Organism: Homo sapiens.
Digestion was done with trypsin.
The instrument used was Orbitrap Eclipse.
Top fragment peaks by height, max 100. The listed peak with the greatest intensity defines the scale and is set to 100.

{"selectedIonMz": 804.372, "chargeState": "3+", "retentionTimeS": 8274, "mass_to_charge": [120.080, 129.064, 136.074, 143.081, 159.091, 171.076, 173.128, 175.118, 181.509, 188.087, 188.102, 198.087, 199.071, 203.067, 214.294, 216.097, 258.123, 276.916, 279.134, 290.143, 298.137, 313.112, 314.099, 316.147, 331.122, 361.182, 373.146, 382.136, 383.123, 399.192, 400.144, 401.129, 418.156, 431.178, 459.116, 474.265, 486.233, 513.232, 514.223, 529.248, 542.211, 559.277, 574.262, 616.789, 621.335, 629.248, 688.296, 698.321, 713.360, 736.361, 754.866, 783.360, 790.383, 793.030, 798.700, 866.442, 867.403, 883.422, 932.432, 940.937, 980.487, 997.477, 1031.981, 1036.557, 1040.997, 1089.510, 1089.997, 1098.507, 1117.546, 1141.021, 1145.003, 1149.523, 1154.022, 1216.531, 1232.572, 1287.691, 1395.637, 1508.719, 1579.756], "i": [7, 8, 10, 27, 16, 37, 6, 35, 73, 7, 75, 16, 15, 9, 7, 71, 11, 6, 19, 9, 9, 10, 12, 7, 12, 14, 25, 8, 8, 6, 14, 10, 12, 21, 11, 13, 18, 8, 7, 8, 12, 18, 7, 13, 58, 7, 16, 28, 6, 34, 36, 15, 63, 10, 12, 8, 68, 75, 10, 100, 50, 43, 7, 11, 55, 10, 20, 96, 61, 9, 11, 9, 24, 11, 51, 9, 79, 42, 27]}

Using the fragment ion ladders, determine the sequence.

The neutral mass is 2410.094 Da for the 3+ precursor at m/z 804.372.

y series from the C-terminal end, starting value H2O + H+ (19.018):
y1 175.118: +156.100 = R
y2 290.143: +115.025 = D
y3 361.182: +71.039 = A
y4 474.265: +113.083 = L/I
y5 621.335: +147.070 = F
y6 736.361: +115.026 = D
y7 867.403: +131.042 = M
y8 980.487: +113.084 = L/I
y9 1117.546: +137.059 = H
y10 1232.572: +115.026 = D
y11 1395.637: +163.065 = Y
y12 1508.719: +113.082 = L/I
y13 1579.756: +71.037 = A
MH+ - last y ion: 831.35 = residues left unassigned

b series | from N-terminus | start H+ (1.007):
b2 216.097: +215.090 = a gap that may be N + T, or Q + S (this step gives no order)
b3 331.122: +115.025 = D
b4 418.156: +87.034 = S

From b 418.156, y 1579.756 and the neutral mass: 414.20 = residues left unassigned

These singly charged ions give only part of the sequence: <gap 215.090>DS<gap 414.20>ALYDHLMDFLADR. L = Leu or Ile.

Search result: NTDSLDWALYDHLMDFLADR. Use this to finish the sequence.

215.090: NT, 215.091 by calculation
414.20: LDW, 414.190 by calculation
Its calculated mass is 2410.090 Da, and the precursor gives 2410.094.

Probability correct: 99%
Explained peaks: y1 at 175.118; y2 at 290.143; y3 at 361.182; y4 at 474.265; y5 at 621.335; y6 at 736.361; y7 at 867.403; y8 at 980.487; y9 at 1117.546; y9^2 at 559.277; y10 at 1232.572; y10^2 at 616.789; y11 at 1395.637; y11^2 at 698.321; y12 at 1508.719; y12^2 at 754.866; y13 at 1579.756; y13^2 at 790.383; y14^2 at 883.422; y15^2 at 940.937; y16^2 at 997.477; y17^2 at 1040.997; y18^2 at 1098.507; b2 at 216.097; b3 at 331.122; b4 at 418.156; y17-H2O^2 at 1031.981; y18-H2O^2 at 1089.510; y18-NH3^2 at 1089.997; b2-H2O at 198.087; b2-NH3 at 199.071; b3-H2O at 313.112; b3-NH3 at 314.099; b4-H2O at 400.144; b4-NH3 at 401.129; b5-H2O at 513.232; a2 at 188.102; p-NH3^3 at 798.700; int. DS at 203.067; int. WA at 258.123; int. DSLD at 431.178; int. LDWA at 486.233; Imm-F at 120.080; Imm-Y at 136.074; Imm-W at 159.091